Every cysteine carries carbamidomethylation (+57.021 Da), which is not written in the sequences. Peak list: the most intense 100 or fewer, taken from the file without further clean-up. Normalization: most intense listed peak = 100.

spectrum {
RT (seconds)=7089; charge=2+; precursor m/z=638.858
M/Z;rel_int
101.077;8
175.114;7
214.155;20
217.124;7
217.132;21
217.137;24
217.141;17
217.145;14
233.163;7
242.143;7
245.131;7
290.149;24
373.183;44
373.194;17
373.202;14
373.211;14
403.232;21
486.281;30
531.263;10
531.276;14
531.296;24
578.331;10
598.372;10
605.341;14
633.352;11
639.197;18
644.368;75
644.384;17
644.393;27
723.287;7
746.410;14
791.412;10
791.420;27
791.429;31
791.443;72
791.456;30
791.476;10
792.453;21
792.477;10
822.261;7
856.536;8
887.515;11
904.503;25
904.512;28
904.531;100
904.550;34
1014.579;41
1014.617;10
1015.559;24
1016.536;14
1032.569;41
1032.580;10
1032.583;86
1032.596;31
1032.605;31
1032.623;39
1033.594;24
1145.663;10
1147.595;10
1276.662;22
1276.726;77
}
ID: MIQLFLQLDR 99%
Chemical formula: C58H97N15O15S
Calculated mass: 1275.7009 Da
Matched intensity: 41%
Bond coverage: 8 of 9
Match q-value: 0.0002
Order not shown by the fragments: D9-R10
Annotation: [(217.137, "a2+"), (245.131, "b2+"), (290.149, "y2+"), (373.194, "b3+"), (403.232, "y3+"), (486.281, "b4+"), (531.296, "y4+"), (633.352, "b5+"), (644.368, "y5+"), (791.443, "y6+"), (792.453, "y6+ isotope"), (887.515, "y7-NH3+"), (904.531, "y7+"), (1014.579, "y8-H2O+"), (1015.559, "y8-NH3+"), (1032.583, "y8+"), (1145.663, "y9+")]

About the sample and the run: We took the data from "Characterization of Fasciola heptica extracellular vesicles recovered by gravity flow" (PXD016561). Biological source: Fasciola hepatica. Sample details: material: extracellular vesicles from excretory-secretory products; time: adult stage, 5 h culture; extract: gravity flow dialysis isolation. The protease here was trypsin.